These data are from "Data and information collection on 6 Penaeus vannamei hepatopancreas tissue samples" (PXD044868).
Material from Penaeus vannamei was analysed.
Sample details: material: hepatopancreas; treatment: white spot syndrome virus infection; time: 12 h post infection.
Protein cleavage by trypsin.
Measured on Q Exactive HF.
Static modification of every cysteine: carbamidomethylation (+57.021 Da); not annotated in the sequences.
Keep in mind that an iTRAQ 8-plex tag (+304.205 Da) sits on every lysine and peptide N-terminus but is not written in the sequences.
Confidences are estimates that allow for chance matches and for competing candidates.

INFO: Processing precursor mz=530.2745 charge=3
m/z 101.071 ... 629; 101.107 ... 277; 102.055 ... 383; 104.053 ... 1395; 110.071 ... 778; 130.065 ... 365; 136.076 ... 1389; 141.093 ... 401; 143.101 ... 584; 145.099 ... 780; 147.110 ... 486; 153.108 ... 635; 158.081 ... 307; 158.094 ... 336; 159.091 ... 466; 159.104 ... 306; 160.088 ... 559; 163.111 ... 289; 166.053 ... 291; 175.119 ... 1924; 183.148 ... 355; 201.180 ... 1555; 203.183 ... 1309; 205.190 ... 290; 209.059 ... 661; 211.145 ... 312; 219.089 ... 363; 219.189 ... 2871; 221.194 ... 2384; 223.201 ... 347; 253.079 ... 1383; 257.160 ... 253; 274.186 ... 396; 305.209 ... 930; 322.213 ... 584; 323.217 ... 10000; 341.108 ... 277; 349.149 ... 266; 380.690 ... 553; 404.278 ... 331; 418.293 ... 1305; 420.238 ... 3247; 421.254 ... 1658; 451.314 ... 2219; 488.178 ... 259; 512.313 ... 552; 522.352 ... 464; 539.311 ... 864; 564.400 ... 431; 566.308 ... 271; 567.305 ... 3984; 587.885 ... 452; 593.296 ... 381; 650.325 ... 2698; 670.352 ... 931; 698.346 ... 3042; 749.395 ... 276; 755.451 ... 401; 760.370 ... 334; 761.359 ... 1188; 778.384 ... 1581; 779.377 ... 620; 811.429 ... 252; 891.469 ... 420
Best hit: DFMIQGGDFVR, almost certain, 99%
Error: -0.3 ppm | Matched intensity: 41% | Backbone bonds with an ion: 9 of 10 | Source protein: Peptidyl-prolyl cis-trans isomerase (C7M84_022238, A0A3R7ML64) | Taxon: Penaeus vannamei | Neutral mass: 1587.802 Da | Residues the ladder does not order: G7-D8
What each peak is: 101.071: imm Q, 104.053: imm M, 158.094: y(1)-NH3, 175.119: y(1), 257.160: y(2)-NH3, 274.186: y(2), 305.209: whole tag, 380.690: y(7)-H2O++, 420.238: b(1), 421.254: y(3), 539.311: a(2), 567.305: b(2), 593.296: y(5), 650.325: y(6), 670.352: a(3), 698.346: b(3), 760.370: y(7)-H2O, 761.359: y(7)-NH3, 778.384: y(7), 811.429: b(4), 891.469: y(8)